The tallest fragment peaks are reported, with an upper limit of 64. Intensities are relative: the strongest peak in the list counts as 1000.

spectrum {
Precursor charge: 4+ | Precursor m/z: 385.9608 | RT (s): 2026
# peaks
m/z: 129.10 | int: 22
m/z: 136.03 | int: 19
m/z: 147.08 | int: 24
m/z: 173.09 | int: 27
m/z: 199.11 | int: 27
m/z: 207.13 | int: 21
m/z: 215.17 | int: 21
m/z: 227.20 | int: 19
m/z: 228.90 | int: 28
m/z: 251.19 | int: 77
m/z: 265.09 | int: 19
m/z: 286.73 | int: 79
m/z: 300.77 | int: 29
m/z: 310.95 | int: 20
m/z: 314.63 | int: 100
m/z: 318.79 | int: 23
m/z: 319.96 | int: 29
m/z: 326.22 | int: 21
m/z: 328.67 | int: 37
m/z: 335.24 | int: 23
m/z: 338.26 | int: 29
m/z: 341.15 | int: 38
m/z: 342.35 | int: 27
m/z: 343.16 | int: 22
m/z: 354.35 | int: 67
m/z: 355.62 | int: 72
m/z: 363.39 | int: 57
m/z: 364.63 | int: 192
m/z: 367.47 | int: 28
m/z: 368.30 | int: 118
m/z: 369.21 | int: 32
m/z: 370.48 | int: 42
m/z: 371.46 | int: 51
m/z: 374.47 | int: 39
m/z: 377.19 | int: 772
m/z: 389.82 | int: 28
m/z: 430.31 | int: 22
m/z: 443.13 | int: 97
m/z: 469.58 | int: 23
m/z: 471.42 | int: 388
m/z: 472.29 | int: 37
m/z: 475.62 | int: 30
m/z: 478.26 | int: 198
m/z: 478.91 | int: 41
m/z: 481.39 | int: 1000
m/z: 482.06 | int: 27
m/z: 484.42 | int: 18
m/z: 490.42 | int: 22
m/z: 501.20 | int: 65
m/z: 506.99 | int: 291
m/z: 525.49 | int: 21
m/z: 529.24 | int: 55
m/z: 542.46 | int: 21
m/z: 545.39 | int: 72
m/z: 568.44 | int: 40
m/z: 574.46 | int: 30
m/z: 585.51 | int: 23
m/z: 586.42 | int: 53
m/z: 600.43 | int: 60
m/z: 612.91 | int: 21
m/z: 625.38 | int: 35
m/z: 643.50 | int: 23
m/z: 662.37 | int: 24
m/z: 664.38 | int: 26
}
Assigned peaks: y8++ 471.42 | y8+++ 314.63 | y9++ +A 506.99 | y12+++ +RSA 443.13 | y13+++ +D 481.39 | b2 +VD 215.17 | b6 600.43
Proposed peptide: VDRSAAYAARYVAK, near certain, 99%
Chemical formula: C68H109N21O20; Calculated mass: 1539.8158 Da; Explained intensity: 39%; Bonds covered: 4 of 13; Source protein: S-adenosylmethionine synthase (metK, P54419); Species: Bacillus subtilis; Observed mass: 1539.814 Da; Order not fixed by the main ion series: R3-A5, Y7-K14

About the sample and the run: Species sampled: Bacillus subtilis subsp. subtilis str. 168. Sample conditions: strain: 168 trp+; material: cells; extract: Lys-C digest; method: LTQ Orbitrap Elite, CID. Fragmentation type: CID. The fragment scans are low resolution (about ±0.5 m/z).